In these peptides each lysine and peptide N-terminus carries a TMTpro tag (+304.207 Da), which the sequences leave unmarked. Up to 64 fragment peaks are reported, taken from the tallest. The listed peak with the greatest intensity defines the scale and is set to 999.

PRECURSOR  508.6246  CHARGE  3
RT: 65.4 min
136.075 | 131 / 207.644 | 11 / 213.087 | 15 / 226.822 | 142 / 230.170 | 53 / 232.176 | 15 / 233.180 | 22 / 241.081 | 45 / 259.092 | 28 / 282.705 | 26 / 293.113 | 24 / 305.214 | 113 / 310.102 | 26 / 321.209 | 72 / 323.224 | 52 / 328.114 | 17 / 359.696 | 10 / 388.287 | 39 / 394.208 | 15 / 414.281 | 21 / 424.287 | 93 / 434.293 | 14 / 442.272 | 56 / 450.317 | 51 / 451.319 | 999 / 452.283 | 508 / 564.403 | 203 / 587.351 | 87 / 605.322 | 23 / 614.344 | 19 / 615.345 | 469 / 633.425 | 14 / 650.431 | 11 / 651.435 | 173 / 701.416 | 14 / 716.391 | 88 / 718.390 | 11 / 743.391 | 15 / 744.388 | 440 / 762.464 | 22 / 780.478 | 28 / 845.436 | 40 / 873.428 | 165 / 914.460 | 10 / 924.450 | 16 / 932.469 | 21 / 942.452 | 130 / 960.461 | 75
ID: FYEESLK, probability 99%
Intensity explained: 84% | Bonds covered: 6 of 6 | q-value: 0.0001 | Source protein: DegT/DnrJ/EryC1/StrS family protein (Bd2251, Q6MKX5) | Residues: 287-293 | Protein's organism: Bdellovibrio bacteriovorus
Peaks accounted for: 136.075: immonium Y, 241.081: internal EE-18, 259.092: internal EE, 282.705: y2^2, 293.113: internal YE, 305.214: cleaved tag, 424.287: a1, 434.293: y1-17, 451.319: y1, 452.283: b1, 564.403: y2, 587.351: a2, 615.345: b2, 633.425: y3-18, 651.435: y3, 716.391: a3, 744.388: b3, 762.464: y4-18, 780.478: y4, 845.436: a4, 873.428: b4, 932.469: a5, 942.452: b5-18, 960.461: b5

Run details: The sample is from Bdellovibrio bacteriovorus HD100. The sample: strain: HD100 and K-12 MG1655; material: cell pellet; genotype: wild type; medium: Ca/HEPES buffer. Protease used: trypsin. The mass spectrometer used for acquisition was Orbitrap Fusion Lumos.